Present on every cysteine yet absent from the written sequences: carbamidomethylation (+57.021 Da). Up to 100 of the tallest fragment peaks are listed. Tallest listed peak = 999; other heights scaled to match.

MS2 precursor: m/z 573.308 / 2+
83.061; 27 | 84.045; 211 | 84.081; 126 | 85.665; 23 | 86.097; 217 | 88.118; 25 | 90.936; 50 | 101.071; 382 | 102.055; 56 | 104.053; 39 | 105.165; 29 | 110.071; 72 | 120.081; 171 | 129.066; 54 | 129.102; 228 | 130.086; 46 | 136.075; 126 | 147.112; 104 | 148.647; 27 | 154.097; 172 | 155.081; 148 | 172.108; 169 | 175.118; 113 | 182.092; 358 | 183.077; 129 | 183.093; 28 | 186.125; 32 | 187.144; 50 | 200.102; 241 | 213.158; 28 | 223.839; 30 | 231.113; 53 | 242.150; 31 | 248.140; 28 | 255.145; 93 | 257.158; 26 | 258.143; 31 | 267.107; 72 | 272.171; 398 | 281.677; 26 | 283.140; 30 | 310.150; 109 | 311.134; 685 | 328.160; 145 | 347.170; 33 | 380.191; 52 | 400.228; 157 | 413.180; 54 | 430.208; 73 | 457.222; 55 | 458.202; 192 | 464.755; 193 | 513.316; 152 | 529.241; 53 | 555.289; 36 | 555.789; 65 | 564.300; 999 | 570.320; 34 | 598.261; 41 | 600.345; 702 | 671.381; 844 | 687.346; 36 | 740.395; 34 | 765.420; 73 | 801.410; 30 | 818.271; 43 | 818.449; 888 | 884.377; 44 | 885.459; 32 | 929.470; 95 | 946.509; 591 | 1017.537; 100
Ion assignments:
175.118: y1 +R
272.171: y2 +P
400.228: y3 +Q
513.316: y4 +L
600.345: y5 +S
671.381: y6 +A
818.449: y7 +F
946.509: y8 +Q
1017.537: y9 +A
200.102: b2 +QA
328.160: b3 +Q
255.145: y2-NH3
464.755: y8-H2O 2+
182.092: b2-H2O
183.077: b2-NH3
310.150: b3-H2O
311.134: b3-NH3
457.222: b4-H2O
458.202: b4-NH3
529.241: b5-NH3
101.071: a1
172.108: a2
564.300: parent-H2O 2+
242.150: internal LQ
347.170: internal AQF
84.045: imm(Q-NH3)
86.097: imm(L/I)
120.081: imm(F)
Peptide candidates: {"QAQFASLQPR": "99%"}
Mods: none; Elemental formula: C50H80N16O15; Calculated mass: 1144.5989 Da; Bond coverage: 9 of 9; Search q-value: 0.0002; Stretches of unproven order: none

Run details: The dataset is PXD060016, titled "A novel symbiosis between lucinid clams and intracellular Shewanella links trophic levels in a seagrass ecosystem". Sample details: organism: Loripes orbiculatus with symbionts (Candidatus Thiodiazotropha taylori, Shewanella sp.); material: gill tissue; setting: intertidal seagrass sediment. The peptides come from proteins digested with trypsin. Acquisition details: instrument Q Exactive HF, fragmentation HCD.